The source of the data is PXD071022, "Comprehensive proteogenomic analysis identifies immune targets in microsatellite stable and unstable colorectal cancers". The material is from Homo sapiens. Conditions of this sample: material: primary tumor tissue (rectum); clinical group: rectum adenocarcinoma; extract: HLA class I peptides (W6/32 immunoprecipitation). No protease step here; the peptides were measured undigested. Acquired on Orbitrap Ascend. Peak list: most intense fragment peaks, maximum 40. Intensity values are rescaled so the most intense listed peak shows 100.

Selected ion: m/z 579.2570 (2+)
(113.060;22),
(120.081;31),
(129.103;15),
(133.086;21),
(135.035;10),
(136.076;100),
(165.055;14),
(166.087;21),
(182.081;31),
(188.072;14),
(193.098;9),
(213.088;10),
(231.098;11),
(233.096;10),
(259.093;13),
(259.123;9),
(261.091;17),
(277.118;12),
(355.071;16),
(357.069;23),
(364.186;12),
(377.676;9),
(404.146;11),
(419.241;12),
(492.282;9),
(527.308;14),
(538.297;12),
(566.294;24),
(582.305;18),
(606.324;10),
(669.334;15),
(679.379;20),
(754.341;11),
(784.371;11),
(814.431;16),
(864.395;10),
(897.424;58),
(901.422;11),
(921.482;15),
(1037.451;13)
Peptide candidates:
1. MENNSYPRF (0.99)
PTMs: none; Theoretical neutral mass: 1156.4971 Da; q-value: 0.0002; Organism: Homo sapiens; Observed mass: 1156.499 Da; Residues whose order the peaks leave open: M1-E2, P7-R8
Peaks accounted for:
mz,ion
120.081,imm. F
136.076,imm. Y
166.087,y1
233.096,a2
261.091,b2
419.241,y3
582.305,y4
669.334,y5
897.424,y7